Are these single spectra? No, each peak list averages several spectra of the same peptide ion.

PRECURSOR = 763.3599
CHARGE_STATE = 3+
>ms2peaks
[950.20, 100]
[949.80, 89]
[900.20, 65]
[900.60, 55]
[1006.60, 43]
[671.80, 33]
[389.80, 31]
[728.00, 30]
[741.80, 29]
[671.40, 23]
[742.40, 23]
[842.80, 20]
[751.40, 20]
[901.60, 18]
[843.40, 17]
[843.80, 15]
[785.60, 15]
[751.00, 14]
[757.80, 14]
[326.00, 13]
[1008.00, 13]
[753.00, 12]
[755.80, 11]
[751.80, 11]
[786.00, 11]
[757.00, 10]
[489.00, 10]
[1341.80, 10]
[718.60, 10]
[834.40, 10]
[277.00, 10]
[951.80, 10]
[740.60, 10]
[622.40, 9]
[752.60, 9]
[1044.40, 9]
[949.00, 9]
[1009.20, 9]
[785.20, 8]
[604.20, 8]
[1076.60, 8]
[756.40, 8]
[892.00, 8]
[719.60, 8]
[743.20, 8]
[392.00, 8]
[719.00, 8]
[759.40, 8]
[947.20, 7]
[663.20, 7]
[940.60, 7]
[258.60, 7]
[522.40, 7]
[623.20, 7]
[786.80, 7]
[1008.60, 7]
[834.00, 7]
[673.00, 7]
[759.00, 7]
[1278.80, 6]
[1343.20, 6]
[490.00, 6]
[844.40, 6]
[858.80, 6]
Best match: M[Oxidation]EIVDDDIPSLWVHGFQDR (prob. 99%)
Theoretical neutral mass: 2287.0579 Da
Intensity explained: 38%
Residues whose order the peaks leave open: M1-E2, P9-V13, G15-R19
Ions assigned:
* 277.00 = b2
* 604.20 = b5
* 622.40 = y5
* 671.80 = y11²⁺
* 728.00 = y12²⁺
* 742.40 = y6-NH3
* 756.40 = b13-H2O²⁺
* 759.40 = y6
* 785.60 = y13²⁺
* 842.80 = y14²⁺
* 900.20 = y15²⁺
* 950.20 = y16²⁺
* 1006.60 = y17²⁺
* 1044.40 = b9 or y8
* 1341.80 = y11

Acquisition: Sample origin: Danio rerio. The fragments were produced by CID. Fragment tolerance: 0.5 m/z.